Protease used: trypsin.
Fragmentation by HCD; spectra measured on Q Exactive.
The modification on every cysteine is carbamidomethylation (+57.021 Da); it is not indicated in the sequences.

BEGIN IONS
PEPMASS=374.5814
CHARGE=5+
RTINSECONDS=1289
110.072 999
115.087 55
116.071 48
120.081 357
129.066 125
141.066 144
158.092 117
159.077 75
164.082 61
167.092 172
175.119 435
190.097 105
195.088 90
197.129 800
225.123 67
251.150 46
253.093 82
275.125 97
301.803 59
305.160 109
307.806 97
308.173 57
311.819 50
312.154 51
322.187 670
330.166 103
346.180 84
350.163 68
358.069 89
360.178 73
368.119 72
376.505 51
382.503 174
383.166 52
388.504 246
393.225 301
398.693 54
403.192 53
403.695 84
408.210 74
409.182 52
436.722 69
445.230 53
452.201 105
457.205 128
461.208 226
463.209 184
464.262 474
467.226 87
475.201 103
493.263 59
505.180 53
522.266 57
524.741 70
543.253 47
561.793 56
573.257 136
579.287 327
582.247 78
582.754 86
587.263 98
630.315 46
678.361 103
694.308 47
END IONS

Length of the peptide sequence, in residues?
16 residues long.

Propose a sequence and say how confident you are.
ELDDHHHLGHVDAAFR
Estimated confidence: 99%

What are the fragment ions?
110.072 (Imm-H), 120.081 (Imm-F), 158.092 (y1-NH3), 167.092 (internal GH-CO), 175.119 (y1), 195.088 (internal GH), 225.123 (b2-H2O), 251.150 (internal HL), 253.093 (internal DH), 275.125 (internal HH), 305.160 (y2-NH3), 308.173 (internal HLG), 322.187 (y2), 330.166 (a3), 368.119 (internal DDH), 393.225 (y3), 408.210 (y7^2), 409.182 (internal GHVD), 436.722 (y8^2), 445.230 (internal HHLG), 464.262 (y4), 493.263 (y9^2), 505.180 (internal DDHH), 561.793 (y10^2), 579.287 (y5), 587.263 (b10-H2O^2), 678.361 (y6), 694.308 (b12-H2O^2)

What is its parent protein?
Hemopexin (hpxb, A0A1S3MVQ2), residues 89 to 104.

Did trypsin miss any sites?
There are none.

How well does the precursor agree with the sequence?
Compared with the calculated m/z (374.5816), the error amounts to -0.4 ppm.